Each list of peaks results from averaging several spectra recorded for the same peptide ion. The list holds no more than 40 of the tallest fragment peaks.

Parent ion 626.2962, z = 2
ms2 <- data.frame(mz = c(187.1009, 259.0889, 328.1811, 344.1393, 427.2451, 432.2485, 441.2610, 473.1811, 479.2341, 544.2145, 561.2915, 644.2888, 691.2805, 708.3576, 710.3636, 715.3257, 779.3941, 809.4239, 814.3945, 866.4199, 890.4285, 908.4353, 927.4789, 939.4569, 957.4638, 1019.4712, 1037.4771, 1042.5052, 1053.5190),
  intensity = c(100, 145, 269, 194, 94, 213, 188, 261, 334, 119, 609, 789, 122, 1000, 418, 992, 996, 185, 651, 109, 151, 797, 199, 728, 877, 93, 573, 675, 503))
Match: DVEEAFEVSAR, probability 99%
Modified residues: none | Explained intensity: 43% | Bonds covered: 6 of 10 | Residues the ladder does not order: D1-V2, V8-R11
Fragment annotation: internal VS at 187.1009, internal EE at 259.0889, b3 at 344.1393, y4 at 432.2485, b4 at 473.1811, b5 at 544.2145, y5 at 561.2915, b6 at 691.2805, y6 at 708.3576, y7 at 779.3941, y8-H2O at 890.4285, y8 at 908.4353, y9-H2O at 1019.4712, y9 at 1037.4771

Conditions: This sample is of Zea mays origin. For these spectra the fragmentation method was CID.